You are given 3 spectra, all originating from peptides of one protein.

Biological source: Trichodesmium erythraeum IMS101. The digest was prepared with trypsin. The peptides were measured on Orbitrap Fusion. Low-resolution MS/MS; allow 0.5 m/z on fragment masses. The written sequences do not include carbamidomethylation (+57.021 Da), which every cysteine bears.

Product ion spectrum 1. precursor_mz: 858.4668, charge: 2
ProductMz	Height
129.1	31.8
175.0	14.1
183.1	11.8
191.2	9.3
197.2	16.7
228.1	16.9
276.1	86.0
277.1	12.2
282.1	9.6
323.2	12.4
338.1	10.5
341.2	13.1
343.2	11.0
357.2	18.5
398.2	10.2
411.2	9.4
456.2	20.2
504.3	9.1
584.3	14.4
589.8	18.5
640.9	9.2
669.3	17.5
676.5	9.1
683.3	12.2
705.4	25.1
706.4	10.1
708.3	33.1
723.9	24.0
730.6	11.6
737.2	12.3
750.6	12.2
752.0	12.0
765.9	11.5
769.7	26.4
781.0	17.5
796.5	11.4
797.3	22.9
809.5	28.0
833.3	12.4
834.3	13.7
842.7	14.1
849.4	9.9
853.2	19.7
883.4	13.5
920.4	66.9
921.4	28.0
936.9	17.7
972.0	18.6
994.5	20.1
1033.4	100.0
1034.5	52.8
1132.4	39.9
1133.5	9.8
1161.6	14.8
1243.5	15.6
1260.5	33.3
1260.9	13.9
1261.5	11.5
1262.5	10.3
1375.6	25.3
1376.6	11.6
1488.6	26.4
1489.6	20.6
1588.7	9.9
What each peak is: 175.0 is y1, 276.1 is y2, 504.3 is y4, 705.4 is y6, 833.3 is y7, 920.4 is y8, 1033.4 is y9, 1132.4 is y10, 1260.5 is y11, 1375.6 is y12, 1488.6 is y13, 228.1 is b2, 341.2 is b3, 456.2 is b4, 584.3 is b5, 683.3 is b6, 796.5 is b7, 883.4 is b8, 323.2 is b3-H2O, 994.5 is b9-NH3, 849.4 is parent-H2O²⁺, 706.4 is y6 13C, 921.4 is y8 13C, 1034.5 is y9 13C, 1133.5 is y10 13C, 1376.6 is y12 13C, 1489.6 is y13 13C
Sequence: KVIDQVLSQSNIDTR (confidence 99%)

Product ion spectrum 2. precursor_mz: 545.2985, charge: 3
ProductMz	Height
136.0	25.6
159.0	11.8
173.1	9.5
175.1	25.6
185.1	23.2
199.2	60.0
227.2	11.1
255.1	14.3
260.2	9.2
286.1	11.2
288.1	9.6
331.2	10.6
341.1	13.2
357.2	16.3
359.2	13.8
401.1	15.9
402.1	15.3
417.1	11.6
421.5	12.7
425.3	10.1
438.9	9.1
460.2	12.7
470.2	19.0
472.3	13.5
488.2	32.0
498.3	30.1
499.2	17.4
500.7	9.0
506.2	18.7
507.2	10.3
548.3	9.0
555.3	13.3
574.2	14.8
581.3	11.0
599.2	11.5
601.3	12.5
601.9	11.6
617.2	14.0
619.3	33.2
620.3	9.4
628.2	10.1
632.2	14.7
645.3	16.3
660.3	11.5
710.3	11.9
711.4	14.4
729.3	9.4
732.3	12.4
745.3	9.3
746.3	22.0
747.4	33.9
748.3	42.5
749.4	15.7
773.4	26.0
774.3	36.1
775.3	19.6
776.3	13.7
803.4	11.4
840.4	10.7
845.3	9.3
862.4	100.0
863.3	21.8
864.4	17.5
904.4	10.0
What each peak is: 260.2 is y2, 331.2 is y3, 460.2 is y4, 660.3 is y6, 747.4 is y7, 185.1 is b3²⁺, 498.3 is b4, 645.3 is b5, 774.3 is b6, 488.2 is b8²⁺, 555.3 is y5-H2O, 628.2 is b5-NH3, 341.1 is a3, 775.3 is b6 13C
Sequence: LRVEM[Oxidation]ELSSIEAIK (confidence 99%)

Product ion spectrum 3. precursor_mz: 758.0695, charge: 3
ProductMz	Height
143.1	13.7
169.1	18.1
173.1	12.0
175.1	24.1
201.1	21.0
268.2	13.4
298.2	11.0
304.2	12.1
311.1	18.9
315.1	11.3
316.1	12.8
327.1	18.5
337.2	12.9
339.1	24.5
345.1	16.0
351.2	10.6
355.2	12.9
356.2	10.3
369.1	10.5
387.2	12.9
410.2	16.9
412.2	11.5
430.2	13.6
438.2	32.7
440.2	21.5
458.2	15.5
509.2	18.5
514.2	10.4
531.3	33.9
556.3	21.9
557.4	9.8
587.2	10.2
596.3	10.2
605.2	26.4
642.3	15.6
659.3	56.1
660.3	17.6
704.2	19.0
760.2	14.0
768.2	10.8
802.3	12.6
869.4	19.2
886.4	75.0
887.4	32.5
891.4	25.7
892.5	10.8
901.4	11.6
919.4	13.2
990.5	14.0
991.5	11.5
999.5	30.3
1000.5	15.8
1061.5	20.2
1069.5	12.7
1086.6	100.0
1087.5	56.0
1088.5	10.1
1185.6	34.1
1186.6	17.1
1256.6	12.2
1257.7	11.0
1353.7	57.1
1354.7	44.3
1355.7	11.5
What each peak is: 175.1 is y1, 304.2 is y2, 531.3 is y4, 659.3 is y5, 886.4 is y7, 999.5 is y8, 1086.6 is y9, 1185.6 is y10, 1256.6 is y11, 1353.7 is y12, 143.1 is b2, 345.1 is b4, 458.2 is b5, 605.2 is b6, 704.2 is b7, 919.4 is b9, 509.2 is b10²⁺, 514.2 is y4-NH3, 642.3 is y5-NH3, 869.4 is y7-NH3, 327.1 is b4-H2O, 440.2 is b5-H2O, 587.2 is b6-H2O, 901.4 is b9-H2O, 430.2 is a5, 891.4 is a9, 1069.5 is y9-NH3 or b11-H2O, 660.3 is y5 13C, 887.4 is y7 13C, 1000.5 is y8 13C, 1257.7 is y11 13C, 1354.7 is y12 13C
Sequence: AADSLFVSQPAVSLQVQNLER (confidence 99%)

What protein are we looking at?
Transcriptional regulator, LysR family (Tery_2009, Q113R7).

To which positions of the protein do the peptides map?
AADSLFVSQPAVSLQVQNLER (26-46), KVIDQVLSQSNIDTR (210-224), LRVEMELSSIEAIK (226-239).

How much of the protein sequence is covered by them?
15% of the protein: 50 of 334 residues.